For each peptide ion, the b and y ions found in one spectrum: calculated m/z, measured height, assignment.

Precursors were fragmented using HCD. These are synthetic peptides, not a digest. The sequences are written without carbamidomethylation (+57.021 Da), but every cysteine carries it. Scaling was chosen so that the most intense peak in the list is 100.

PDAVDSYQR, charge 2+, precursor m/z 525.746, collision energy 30
175.119  16 [y(1)]; 213.087  74 [b(2)];
284.124  79 [b(3)]; 303.178  4 [y(2)];
383.193  16 [b(4)]; 466.241  8 [y(3)];
498.219  13 [b(5)]; 553.273  48 [y(4)];
668.300  100 [y(5)]; 767.368  44 [y(6)];
838.405  85 [y(7)]; 953.432  85 [y(8)]

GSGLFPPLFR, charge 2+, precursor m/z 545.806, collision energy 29
145.061  1 [b(2)]; 175.119  2 [y(1)];
202.082  3 [b(3)]; 315.166  8 [b(4)];
315.192  13 [y(5)^2]; 322.187  1 [y(2)];
388.726  5 [y(6)^2]; 462.235  10 [b(5)];
532.324  9 [y(4)]; 559.287  1 [b(6)];
629.377  100 [y(5)]; 769.424  1 [b(8)];
776.445  42 [y(6)]; 889.529  1 [y(7)];
946.551  2 [y(8)]

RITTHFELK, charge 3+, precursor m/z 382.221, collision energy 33
147.113  45 [y(1)]; 260.197  39 [y(2)];
270.192  12 [b(2)]; 305.177  79 [b(5)^2];
337.187  7 [y(5)^2]; 371.240  26 [b(3)];
378.711  30 [b(6)^2]; 387.711  2 [y(6)^2];
389.239  7 [y(3)]; 443.233  41 [b(7)^2];
472.288  72 [b(4)]; 499.775  2 [b(8)^2];
536.308  22 [y(4)]; 609.347  100 [b(5)];
673.367  5 [y(5)]; 756.415  4 [b(6)];
774.414  1 [y(6)]; 875.462  1 [y(7)];
885.458  5 [b(7)]